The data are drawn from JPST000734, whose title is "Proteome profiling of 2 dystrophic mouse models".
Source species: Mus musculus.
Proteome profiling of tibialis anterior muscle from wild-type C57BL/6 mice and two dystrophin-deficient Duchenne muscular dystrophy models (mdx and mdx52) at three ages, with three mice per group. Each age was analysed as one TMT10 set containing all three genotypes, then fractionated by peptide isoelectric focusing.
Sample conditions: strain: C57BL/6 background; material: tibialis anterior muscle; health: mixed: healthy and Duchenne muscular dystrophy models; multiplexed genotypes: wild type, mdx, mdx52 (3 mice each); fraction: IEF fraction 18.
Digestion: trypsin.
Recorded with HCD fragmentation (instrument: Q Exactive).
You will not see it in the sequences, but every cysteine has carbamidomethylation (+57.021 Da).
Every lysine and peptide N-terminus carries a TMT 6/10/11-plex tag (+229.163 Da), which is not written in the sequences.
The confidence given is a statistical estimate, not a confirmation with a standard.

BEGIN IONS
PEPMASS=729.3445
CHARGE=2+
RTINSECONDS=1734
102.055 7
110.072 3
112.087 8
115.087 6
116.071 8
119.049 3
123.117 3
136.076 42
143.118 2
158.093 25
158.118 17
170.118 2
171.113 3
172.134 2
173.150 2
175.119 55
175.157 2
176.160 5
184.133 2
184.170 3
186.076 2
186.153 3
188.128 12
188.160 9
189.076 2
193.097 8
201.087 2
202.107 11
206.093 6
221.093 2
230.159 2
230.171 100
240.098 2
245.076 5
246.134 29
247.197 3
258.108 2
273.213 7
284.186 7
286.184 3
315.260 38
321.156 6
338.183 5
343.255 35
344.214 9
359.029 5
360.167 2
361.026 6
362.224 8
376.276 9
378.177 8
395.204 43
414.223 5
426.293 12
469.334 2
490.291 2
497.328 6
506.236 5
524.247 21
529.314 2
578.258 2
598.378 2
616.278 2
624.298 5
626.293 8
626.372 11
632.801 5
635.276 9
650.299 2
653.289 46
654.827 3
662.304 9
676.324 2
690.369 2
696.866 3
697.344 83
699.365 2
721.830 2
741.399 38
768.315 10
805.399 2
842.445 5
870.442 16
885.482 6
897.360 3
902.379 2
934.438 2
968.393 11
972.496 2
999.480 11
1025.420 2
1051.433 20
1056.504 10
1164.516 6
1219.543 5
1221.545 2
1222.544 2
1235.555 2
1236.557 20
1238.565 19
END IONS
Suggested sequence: LM(+15.99)AEDEEGYR (firm)
Modifications: oxidation on M2
Monoisotopic mass: 1456.6707 Da
Mass error: +2.6 ppm
Intensity explained: 67%
Bond coverage: 9 of 9
Observed mass: 1456.674 Da
Stretches of unproven order: none
Ions assigned: 175.119 -> y1, 338.183 -> y2, 395.204 -> y3, 524.247 -> y4, 653.289 -> y5, 768.315 -> y6, 897.360 -> y7, 968.393 -> y8, 343.255 -> b1, 490.291 -> b2, 690.369 -> b4, 805.399 -> b5, 934.438 -> b6, 158.093 -> y1-NH3, 321.156 -> y2-NH3, 378.177 -> y3-NH3, 506.236 -> y4-H2O, 635.276 -> y5-H2O, 1051.433 -> y9-CH4SO, 426.293 -> b2-CH4SO, 497.328 -> b3-CH4SO, 626.372 -> b4-CH4SO, 741.399 -> b5-CH4SO, 870.442 -> b6-CH4SO, 999.480 -> b7-CH4SO, 1056.504 -> b8-CH4SO, 315.260 -> a1, 697.344 -> precursor-CH4SO++, 102.055 -> imm E, 112.087 -> imm R-NH3, 136.076 -> imm Y, 230.171 -> intact tag